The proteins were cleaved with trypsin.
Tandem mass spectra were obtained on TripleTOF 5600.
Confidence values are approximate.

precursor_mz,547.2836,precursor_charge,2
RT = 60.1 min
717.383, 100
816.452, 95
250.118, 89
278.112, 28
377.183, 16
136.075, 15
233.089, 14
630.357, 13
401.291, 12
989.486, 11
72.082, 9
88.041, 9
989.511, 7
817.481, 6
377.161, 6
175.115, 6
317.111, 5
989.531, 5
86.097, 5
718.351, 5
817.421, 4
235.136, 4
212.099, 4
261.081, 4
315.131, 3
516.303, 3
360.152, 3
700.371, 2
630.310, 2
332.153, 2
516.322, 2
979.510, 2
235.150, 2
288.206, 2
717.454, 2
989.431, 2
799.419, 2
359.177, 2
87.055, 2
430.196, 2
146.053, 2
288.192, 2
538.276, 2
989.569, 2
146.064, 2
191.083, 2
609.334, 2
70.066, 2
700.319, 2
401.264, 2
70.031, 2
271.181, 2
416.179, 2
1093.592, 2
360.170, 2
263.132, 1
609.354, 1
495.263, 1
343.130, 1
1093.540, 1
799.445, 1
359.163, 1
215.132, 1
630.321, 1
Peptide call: NYVSNDLLR - 99%
Mods: none | Elemental formula: C47H76N14O16 | Theoretical neutral mass: 1092.5564 Da | Error: -3.4 ppm | Cleavages seen: 8 of 8 | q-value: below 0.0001 | Source protein: Arginine deiminase (arcA, A5VIN9) | Location: 367-375 | Observed mass: 1092.553 Da | Order not shown by the fragments: none
Peaks accounted for: Imm-V = 72.082 | Imm-L/I = 86.097 | a1 = 87.055 | Imm-D = 88.041 | Imm-Y = 136.075 | y1 = 175.115 | a2 = 250.118 | b2-NH3 = 261.081 | y2-NH3 = 271.181 | b2 = 278.112 | y2 = 288.206 | internal SND = 317.111 | b3-H2O = 359.177 | b3-NH3 = 360.152 | b3 = 377.183 | y3 = 401.291 | internal VSND = 416.179 | internal SNDL = 430.196 | y4 = 516.322 | p-H2O^2 = 538.276 | y5 = 630.357 | y6-NH3 = 700.371 | y6 = 717.383 | y7-NH3 = 799.419 | y7 = 816.452 | y8 = 979.510